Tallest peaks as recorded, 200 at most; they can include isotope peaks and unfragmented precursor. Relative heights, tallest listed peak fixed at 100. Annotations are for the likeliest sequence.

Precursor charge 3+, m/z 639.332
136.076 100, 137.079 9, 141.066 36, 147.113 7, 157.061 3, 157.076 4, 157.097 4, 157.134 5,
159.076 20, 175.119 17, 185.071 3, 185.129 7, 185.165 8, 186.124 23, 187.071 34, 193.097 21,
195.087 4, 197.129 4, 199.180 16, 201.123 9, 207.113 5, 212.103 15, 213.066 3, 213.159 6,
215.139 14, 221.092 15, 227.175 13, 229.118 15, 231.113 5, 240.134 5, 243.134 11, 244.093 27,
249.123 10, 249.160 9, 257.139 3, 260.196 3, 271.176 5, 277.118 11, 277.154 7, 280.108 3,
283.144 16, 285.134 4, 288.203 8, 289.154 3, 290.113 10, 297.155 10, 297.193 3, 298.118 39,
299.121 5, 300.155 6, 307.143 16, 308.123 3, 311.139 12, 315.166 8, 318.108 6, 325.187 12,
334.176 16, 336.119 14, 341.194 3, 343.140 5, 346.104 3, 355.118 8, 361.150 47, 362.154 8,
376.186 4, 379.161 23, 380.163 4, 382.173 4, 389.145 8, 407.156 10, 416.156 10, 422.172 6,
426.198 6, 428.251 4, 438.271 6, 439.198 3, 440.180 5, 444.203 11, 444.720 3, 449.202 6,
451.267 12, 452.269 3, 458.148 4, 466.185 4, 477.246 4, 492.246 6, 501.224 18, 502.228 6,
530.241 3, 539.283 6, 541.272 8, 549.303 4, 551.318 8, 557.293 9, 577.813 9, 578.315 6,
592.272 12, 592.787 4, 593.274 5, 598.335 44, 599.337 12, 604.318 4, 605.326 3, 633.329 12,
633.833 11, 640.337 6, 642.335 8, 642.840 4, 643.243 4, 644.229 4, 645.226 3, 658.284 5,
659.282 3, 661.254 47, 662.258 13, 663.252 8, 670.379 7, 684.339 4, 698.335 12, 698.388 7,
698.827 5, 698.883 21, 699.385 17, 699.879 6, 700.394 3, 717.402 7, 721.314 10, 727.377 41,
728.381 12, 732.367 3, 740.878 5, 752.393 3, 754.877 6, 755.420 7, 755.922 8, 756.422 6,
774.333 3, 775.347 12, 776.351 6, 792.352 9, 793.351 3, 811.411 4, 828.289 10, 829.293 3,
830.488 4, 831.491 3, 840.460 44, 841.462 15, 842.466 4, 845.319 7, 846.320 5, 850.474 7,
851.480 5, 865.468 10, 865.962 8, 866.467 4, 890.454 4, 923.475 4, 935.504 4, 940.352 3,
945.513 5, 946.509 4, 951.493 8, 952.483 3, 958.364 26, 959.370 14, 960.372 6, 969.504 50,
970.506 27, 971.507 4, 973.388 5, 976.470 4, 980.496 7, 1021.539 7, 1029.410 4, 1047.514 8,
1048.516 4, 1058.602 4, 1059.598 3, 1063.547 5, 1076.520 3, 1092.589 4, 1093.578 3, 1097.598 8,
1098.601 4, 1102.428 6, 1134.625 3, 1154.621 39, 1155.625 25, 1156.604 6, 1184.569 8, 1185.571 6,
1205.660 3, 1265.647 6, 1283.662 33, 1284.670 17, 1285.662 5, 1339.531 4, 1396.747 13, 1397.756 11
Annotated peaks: 175.119 y1 | 288.203 y2 | 451.267 y3 | 598.335 y4 | 727.377 y5 | 840.460 y6 | 969.504 y7 | 1097.598 y8 | 549.303 y8^2+ | 1154.621 y9 | 577.813 y9^2+ | 1283.662 y10 | 642.335 y10^2+ | 1396.747 y11 | 698.883 y11^2+ | 755.420 y12^2+ | 865.468 y14^2+ | 187.071 b2 | 244.093 b3 | 407.156 b4 | 633.329 b6 | 1076.520 b10 | 271.176 y2-17 | 951.493 y7-18 | 952.483 y7-17 | 1265.647 y10-18 | 389.145 b4-18 | 159.076 a2 | 379.161 a4 | 605.326 a6 | 186.124 int. GK | 193.097 int. GY-28 | 199.180 int. IL-28 | 215.139 int. LE-28 | 221.092 int. GY | 227.175 int. IL | 243.134 int. LE | 249.123 int. EF-28 | 249.160 int. YI-28 | 277.118 int. EF | 277.154 int. YI | 283.144 int. FY-28 | 297.155 int. EGK-18 | 300.155 int. LEG | 311.139 int. FY | 315.166 int. EGK | 334.176 int. GYI | 336.119 int. DGY | 422.172 int. EFY-18 | 428.251 int. LEGK | 440.180 int. EFY | 449.202 int. DGYI | 136.076 Y immonium | 137.079 Y immonium iso1 | 380.163 a4 iso1 | 452.269 y3 iso1 | 578.315 y9^2+ iso1 | 599.337 y4 iso1 | 642.840 y10^2+ iso1 | 699.385 y11^2+ iso1 | 728.381 y5 iso1 | 755.922 y12^2+ iso1 | 756.422 y12^2+ iso2 | 841.462 y6 iso1 | 842.466 y6 iso2 | 970.506 y7 iso1 | 971.507 y7 iso2 | 1098.601 y8 iso1 | 1155.625 y9 iso1 | 1284.670 y10 iso1 | 1397.756 y11 iso1
Best candidate: ADGYILEGKELEFYLR (high, 99%)
Modifications: none
Chemical formula: C89H134N20O27
Monoisotopic mass: 1914.9727 Da
Matched intensity: 54%
Bonds covered: 14 of 15
Protein: 40S ribosomal protein S8 (rps8a, A0A8C4IZ22)
Organism: Dicentrarchus labrax
Neutral mass: 1914.974 Da

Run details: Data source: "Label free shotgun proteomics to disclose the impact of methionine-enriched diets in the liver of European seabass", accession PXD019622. Species of origin: Dicentrarchus labrax. Sample conditions: material: liver; time: 85 days of feeding. Peptides were generated by digestion with trypsin. Instrument = Q Exactive.